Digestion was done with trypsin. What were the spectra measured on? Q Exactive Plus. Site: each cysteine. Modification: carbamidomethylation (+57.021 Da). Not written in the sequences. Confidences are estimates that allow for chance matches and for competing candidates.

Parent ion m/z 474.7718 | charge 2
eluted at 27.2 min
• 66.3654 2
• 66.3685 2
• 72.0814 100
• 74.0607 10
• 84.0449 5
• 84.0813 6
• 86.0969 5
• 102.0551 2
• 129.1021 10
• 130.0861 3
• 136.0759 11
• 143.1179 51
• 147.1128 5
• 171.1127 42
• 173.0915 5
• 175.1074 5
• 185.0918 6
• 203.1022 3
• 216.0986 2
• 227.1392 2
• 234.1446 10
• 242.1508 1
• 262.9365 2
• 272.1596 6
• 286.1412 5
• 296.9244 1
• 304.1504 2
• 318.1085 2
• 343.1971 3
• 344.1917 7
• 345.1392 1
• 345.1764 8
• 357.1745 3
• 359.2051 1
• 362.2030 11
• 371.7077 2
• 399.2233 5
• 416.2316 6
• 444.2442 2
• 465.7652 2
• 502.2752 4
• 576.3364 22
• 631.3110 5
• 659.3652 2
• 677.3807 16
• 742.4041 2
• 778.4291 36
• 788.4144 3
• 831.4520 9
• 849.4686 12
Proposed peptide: VATTTIQSK
Reliability: 99%
Also possible: none found
Mods: none
Formula: C40H73N11O15
Error: +0.3 ppm
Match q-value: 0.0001
Stretches of unproven order: T5-I6
Annotated peaks:
72.0814 → immonium V
143.1179 → a2
171.1127 → b2
778.4291 → y7
576.3364 → y5
677.3807 → y6
849.4686 → y8
362.2030 → y3
234.1446 → y2
74.0607 → immonium T
129.1021 → y1-18
831.4520 → y8-18
345.1764 → y3-17
344.1917 → y3-18
416.2316 → y8-18^2
185.0918 → internal-TT-18
272.1596 → b3
84.0813 → immonium K-17
86.0969 → immonium L/I
84.0449 → immonium Q-17
286.1412 → internal-TTT-18
147.1128 → y1
173.0915 → internal-AT
175.1074 → internal-TT-28
130.0861 → y1-17
203.1022 → internal-TT
343.1971 → internal-TIQ
465.7652 → precursor-18^2
216.0986 → internal-QS
304.1504 → internal-TTT
659.3652 → y6-18
444.2442 → internal-TTIQ
242.1508 → internal-IQ